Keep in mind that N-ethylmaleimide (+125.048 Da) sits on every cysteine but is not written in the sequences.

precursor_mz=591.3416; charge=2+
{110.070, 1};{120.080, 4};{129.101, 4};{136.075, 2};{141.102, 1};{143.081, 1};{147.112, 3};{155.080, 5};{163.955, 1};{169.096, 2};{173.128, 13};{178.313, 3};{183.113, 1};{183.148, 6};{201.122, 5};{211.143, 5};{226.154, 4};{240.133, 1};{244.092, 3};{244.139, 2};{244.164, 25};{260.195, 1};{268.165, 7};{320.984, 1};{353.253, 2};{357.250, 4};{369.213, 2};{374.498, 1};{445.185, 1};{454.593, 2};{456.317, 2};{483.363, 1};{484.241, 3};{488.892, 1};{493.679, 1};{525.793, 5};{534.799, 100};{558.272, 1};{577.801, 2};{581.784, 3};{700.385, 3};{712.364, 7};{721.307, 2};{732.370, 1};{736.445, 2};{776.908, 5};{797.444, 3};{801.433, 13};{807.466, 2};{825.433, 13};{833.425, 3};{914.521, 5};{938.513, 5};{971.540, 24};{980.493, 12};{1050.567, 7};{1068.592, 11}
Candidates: {"IPGLTDEVLPK": "firm"}
Modified residues: none
Monoisotopic mass: 1180.6703 Da
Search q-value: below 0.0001
Termini: one end was not made by the enzyme
Residues whose order the peaks leave open: D6-E7
Peak labels:
mz,ion
147.112,y1 +K
244.164,y2 +P
357.250,y3 +L
456.317,y4 +V
700.385,y6 +DE
801.433,y7 +T
914.521,y8 +L
971.540,y9 +G
1068.592,y10 +P
534.799,y10^2+
211.143,b2 +IP
268.165,b3 +G
825.433,b8
938.513,b9 +L
129.101,y1-H2O
226.154,y2-H2O
525.793,y10-H2O^2+
183.148,a2
797.444,a8
155.080,int PG
369.213,int PGLT
484.241,int PGLTD

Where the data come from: The study covers Yarrowia lipolytica and Rhodotorula toruloides. Conditions of this sample: strain: IFO0880; material: cells; method: label-free data-dependent acquisition, Orbitrap Fusion Lumos. Proteolysis: trypsin. MS/MS fragmentation: HCD.